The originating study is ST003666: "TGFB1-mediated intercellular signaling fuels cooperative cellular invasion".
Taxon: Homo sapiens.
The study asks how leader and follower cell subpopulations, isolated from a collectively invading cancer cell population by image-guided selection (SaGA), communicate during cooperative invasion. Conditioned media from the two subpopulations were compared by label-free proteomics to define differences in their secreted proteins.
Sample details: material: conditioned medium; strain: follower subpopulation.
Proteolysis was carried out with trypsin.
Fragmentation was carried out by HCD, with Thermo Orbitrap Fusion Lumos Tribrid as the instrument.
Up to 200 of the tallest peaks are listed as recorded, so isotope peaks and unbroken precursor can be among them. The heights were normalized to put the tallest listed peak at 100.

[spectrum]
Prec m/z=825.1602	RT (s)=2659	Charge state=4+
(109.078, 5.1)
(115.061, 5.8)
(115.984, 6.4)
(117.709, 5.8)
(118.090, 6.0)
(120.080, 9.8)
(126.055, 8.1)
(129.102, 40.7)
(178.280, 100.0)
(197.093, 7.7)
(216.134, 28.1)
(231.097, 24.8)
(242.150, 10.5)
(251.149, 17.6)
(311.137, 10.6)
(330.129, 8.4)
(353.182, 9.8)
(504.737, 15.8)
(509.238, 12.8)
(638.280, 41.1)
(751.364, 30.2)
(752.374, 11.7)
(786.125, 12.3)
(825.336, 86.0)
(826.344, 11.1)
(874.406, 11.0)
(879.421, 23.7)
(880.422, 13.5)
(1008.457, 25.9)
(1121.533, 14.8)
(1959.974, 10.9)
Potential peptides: {"LHEEEIQELQAQIQEQHVQIDVDVSKPD": "probable"}
Molecular formula: C141H225N39O52 | Theoretical neutral mass: 3296.6161 Da | Explained intensity: 46% | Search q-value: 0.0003 | From protein: Vimentin (VIM, P08670) | Protein positions: 237-264 | Precursor neutral mass: 3296.612 Da | Specificity: one end was not made by the enzyme
Fragment assignments: 216.13 [int SK], 231.10 [y2], 242.15 [int IQ], 251.15 [b2], 330.13 [int DVD], 504.74 [b8^2], 509.24 [b4], 638.28 [b5], 751.36 [b6], 874.41 [y8], 879.42 [b7], 880.42 [b7 13C], 1008.46 [b8], 1121.53 [b9], 1959.97 [y17-H2O]